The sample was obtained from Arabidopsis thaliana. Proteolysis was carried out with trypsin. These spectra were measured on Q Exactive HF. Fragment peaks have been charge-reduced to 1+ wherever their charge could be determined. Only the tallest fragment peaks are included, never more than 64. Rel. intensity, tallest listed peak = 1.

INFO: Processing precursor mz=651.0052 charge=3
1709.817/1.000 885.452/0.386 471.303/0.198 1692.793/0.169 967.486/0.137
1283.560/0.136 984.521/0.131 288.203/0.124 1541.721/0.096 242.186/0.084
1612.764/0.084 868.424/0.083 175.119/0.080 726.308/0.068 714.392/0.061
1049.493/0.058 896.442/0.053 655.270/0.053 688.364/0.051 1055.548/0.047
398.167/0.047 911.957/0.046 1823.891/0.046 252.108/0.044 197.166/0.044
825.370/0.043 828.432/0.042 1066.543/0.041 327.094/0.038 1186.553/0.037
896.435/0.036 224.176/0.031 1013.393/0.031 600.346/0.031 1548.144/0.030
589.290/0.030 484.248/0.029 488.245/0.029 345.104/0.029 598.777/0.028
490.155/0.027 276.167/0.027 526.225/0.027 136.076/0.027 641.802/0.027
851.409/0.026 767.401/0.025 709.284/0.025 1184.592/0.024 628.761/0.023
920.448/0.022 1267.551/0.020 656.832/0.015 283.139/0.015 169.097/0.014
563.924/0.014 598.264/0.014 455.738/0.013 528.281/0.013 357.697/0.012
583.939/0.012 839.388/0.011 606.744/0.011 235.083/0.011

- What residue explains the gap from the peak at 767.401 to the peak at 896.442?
  They sit 129.041 apart, and that matches glutamate (E) (residue mass 129.043).

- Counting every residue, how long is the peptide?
  The peptide is 18 residues long.

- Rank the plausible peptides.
  KLPANDQEAVGNNEPAKR
Chance of being right: 99%
Alternative assignments: none close

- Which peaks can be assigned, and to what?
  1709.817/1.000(y16) 885.452/0.386(y8) 471.303/0.198(y4) 1692.793/0.169(y16-NH3) 967.486/0.137(b9)
1283.560/0.136(?) 984.521/0.131(y9) 288.203/0.124(?) 1541.721/0.096(y14) 242.186/0.084(b2)
1612.764/0.084(y15) 868.424/0.083(y8-NH3) 175.119/0.080(y1) 726.308/0.068(?) 714.392/0.061(y6)
1049.493/0.058(?) 896.442/0.053(b8) 655.270/0.053(int PANDQE) 688.364/0.051(?) 1055.548/0.047(y10)
398.167/0.047(int PAND) 911.957/0.046(y17(2+)) 1823.891/0.046(?) 252.108/0.044(?) 197.166/0.044(?)
825.370/0.043(?) 828.432/0.042(y7) 1066.543/0.041(b10) 327.094/0.038(?) 1186.553/0.037(?)
896.435/0.036(?) 224.176/0.031(b2-H2O) 1013.393/0.031(?) 600.346/0.031(y5) 1548.144/0.030(?)
589.290/0.030(?) 484.248/0.029(b9(2+)) 488.245/0.029(?) 345.104/0.029(?) 598.777/0.028(?)
490.155/0.027(?) 276.167/0.027(?) 526.225/0.027(int PANDQ) 136.076/0.027(?) 641.802/0.027(?)
851.409/0.026(?) 767.401/0.025(b7) 709.284/0.025(?) 1184.592/0.024(y11) 628.761/0.023(?)
920.448/0.022(?) 1267.551/0.020(?) 656.832/0.015(y12(2+)) 283.139/0.015(int PAN) 169.097/0.014(int PA)
563.924/0.014(?) 598.264/0.014(?) 455.738/0.013(?) 528.281/0.013(y10(2+)) 357.697/0.012(y6(2+))
583.939/0.012(?) 839.388/0.011(?) 606.744/0.011(?) 235.083/0.011(?)

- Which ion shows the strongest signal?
  mz=1709.817; ion=y16; description=the last 16 residues (PANDQEAVGNNEPAKR), charge 1+

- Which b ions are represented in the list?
  b2, b7, b8, b9 and b10.

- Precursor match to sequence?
  The mass error is +1.0 ppm, as the calculated m/z is 651.0046.

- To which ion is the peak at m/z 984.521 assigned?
  Peak at m/z 984.521, assigned y9: the last 9 residues (VGNNEPAKR), charge 1+.